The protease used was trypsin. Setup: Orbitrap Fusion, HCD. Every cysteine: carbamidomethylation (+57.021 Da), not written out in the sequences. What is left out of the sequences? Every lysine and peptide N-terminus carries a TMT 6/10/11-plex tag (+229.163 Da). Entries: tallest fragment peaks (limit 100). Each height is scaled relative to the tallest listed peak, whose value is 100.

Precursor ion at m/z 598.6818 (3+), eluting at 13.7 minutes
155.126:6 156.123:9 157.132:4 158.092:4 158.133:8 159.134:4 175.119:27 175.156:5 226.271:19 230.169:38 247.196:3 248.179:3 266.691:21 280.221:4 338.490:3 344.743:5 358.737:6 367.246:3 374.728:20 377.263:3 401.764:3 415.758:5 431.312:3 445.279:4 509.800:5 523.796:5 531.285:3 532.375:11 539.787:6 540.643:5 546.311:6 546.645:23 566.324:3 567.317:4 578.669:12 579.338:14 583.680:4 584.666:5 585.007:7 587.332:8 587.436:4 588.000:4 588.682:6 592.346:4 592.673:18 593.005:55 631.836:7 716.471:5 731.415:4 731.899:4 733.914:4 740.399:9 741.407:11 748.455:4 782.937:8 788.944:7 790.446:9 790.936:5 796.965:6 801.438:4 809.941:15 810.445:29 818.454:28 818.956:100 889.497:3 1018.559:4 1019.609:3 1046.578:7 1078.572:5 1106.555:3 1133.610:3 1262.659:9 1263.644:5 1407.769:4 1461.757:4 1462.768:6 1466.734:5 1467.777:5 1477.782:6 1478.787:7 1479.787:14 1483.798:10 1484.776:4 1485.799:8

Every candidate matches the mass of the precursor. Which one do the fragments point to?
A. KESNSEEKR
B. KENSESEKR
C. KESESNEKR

B, i.e. KENSESEKR.

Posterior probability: 99%
Explained peaks: 175.119: y1 | 532.375: y2 | 266.691: y2²⁺ | 748.455: y4 | 374.728: y4²⁺ | 1078.572: y7 | 539.787: y7²⁺ | 587.436: b1 | 716.471: b2 | 358.737: b2²⁺ | 415.758: b3²⁺ | 1046.578: b5 | 523.796: b5²⁺ | 1133.610: b6 | 567.317: b6²⁺ | 1262.659: b7 | 631.836: b7²⁺ | 158.092: y1-NH3 | 731.415: y4-NH3 | 531.285: y7-NH3²⁺ | 592.673: precursor-H2O³⁺ | 593.005: precursor-NH3³⁺ | 230.169: tag ion